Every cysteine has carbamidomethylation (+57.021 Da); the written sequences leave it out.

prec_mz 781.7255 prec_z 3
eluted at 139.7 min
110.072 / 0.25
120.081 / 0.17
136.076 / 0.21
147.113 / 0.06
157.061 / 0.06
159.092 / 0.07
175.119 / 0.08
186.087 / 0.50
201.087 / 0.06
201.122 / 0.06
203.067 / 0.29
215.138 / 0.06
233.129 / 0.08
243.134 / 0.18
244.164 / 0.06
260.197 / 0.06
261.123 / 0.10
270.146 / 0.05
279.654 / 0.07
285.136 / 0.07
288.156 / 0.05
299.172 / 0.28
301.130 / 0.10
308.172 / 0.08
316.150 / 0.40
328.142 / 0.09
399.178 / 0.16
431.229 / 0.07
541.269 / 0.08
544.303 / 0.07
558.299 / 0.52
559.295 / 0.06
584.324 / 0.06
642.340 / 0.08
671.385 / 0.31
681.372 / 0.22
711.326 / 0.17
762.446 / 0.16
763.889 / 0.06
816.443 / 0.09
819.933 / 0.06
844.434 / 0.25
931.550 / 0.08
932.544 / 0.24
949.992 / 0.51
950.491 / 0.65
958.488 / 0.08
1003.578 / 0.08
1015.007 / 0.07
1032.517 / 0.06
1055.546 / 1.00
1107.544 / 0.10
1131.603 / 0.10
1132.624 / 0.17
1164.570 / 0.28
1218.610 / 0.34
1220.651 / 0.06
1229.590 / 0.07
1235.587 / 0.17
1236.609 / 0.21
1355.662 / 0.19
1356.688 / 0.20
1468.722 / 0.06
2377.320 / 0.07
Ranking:
1) SDLEPYLGLHYPATDIPQASR [confident, 99%]
Formula: C105H159N27O34; Monoisotopic mass: 2342.1543 Da; Error: +0.2 ppm; Matched intensity: 57%; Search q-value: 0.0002
Fragment matches: 175.119 is y1, 558.299 is y5, 279.654 is y5²⁺, 671.385 is y6, 958.488 is y9, 1055.546 is y10, 1218.610 is y11, 1355.662 is y12, 819.933 is y15²⁺, 949.992 is y17²⁺, 203.067 is b2, 316.150 is b3, 541.269 is y5-NH3, 1107.544 is b10-H2O, 288.156 is a3, 215.138 is int(LE-CO), 233.129 is int(PY-CO), 243.134 is int(LE), 261.123 is int(PY), 270.146 is int(PAT), 301.130 is int(HY), 308.172 is int(GLH), 431.229 is int(PYLG), 681.372 is int(PYLGLH), 110.072 is H immonium, 136.076 is Y immonium, 950.491 is y17²⁺ isotope

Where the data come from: Proteins were subjected to digestion with trypsin. For these measurements the instrument was Q Exactive.